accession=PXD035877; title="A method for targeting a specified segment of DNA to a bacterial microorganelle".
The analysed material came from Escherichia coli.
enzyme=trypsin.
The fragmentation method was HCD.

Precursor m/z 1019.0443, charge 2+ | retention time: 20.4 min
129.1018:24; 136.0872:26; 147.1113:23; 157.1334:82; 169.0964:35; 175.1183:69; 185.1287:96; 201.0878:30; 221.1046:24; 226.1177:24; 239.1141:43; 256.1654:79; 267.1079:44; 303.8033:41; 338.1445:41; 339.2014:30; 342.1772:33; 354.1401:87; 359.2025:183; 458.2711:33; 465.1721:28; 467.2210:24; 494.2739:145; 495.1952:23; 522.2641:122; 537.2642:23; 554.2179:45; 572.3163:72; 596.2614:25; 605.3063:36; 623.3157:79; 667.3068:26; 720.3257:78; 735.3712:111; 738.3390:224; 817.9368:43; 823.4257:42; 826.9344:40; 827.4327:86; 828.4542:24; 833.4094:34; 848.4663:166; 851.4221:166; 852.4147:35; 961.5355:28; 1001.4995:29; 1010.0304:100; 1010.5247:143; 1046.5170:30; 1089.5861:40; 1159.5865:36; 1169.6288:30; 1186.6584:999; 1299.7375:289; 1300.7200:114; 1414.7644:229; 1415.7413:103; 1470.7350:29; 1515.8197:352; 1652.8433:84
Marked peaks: 175.1183 = y1+ +R | 359.2025 = y3+ +PS | 458.2711 = y4+ +V | 572.3163 = y5+ +N | 735.3712 = y6+ +Y | 848.4663 = y7+ +L | 961.5355 = y8+ +I | 1089.5861 = y9+ +Q | 1186.6584 = y10+ +P | 1299.7375 = y11+ +L | 1414.7644 = y12+ +D | 1515.8197 = y13+ +T | 1652.8433 = y14+ +H | 826.9344 = y14++ | 185.1287 = b2+ +AI | 256.1654 = b3+ +A | 522.2641 = b5+ +EH | 623.3157 = b6+ +T | 738.3390 = b7+ +D | 851.4221 = b8+ +L | 342.1772 = y3-NH3+ | 1169.6288 = y10-NH3+ | 817.9368 = y14-H2O++ | 605.3063 = b6-H2O+ | 720.3257 = b7-H2O+ | 833.4094 = b8-H2O+ | 157.1334 = a2+ | 494.2739 = a5+ | 823.4257 = a8+ | 1010.0304 = parent-H2O++ | 1010.5247 = parent-NH3++ | 201.0878 = internal-AE | 221.1046 = internal-HT-H2O | 226.1177 = internal-PQ | 239.1141 = internal-HT | 267.1079 = internal-EH | 338.1445 = internal-AEH | 339.2014 = internal-LPQ | 354.1401 = internal-HTD | 467.2210 = internal-HTDL
Call: AIAEHTDLPQILYNVPSR
Reliability: secure
Next best: nothing close
Mods: none | Chemical formula: C91H145N25O28 | Calculated mass: 2036.0691 Da | Backbone bonds with an ion: 15 of 17 | Source protein: 4-hydroxy-tetrahydrodipicolinate synthase (dapA, P63944) | Order not fixed by the main ion series: A1-I2, P16-S17